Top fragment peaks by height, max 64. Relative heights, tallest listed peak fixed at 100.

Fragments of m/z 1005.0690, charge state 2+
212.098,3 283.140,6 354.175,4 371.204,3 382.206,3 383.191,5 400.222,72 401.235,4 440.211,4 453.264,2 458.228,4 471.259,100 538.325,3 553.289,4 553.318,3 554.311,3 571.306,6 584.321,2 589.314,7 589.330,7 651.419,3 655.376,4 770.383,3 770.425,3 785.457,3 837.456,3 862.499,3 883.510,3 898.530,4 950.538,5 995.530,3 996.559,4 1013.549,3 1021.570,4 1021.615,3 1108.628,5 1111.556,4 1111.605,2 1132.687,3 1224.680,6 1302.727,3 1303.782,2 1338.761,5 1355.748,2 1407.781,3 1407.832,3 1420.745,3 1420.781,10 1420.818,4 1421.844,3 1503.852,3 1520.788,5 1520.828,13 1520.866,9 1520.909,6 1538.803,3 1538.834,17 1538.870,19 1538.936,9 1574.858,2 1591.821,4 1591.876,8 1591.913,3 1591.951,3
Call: SISTSLPVLDLIDAIAPNAV
Conf.: 0.90
Also possible: nothing close
PTMs: none
Elemental formula: C90H153N21O30
Monoisotopic mass: 2008.1092 Da
Error: +7.1 ppm
Matched intensity: 62%
Protein's organism: Mus musculus
Observed mass: 2008.123 Da
Stretches of unproven order: S1-L6, P7-V8, L11-D13, A14-I15, P17-V20
Ions assigned: int APN at 283.140, int APNA at 354.175, y4-H2O at 382.206, y4-NH3 at 383.191, y4 at 400.222, b5-H2O at 458.228, y5 at 471.259, int PVLDL at 538.325, b6-H2O at 571.306, b6 at 589.314, y7 at 655.376, b9 at 898.530, b10-H2O at 995.530, y10 at 996.559, b10 at 1013.549, b11-H2O at 1108.628, y11 at 1111.605, y12 at 1224.680, b14-H2O at 1407.781, y14 at 1420.818, b15-H2O at 1520.866, b15 at 1538.870, b16-H2O at 1591.876

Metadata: Origin (species): Mus musculus. The enzyme used for digestion was trypsin. Measurements were performed with TripleTOF 5600 as the instrument.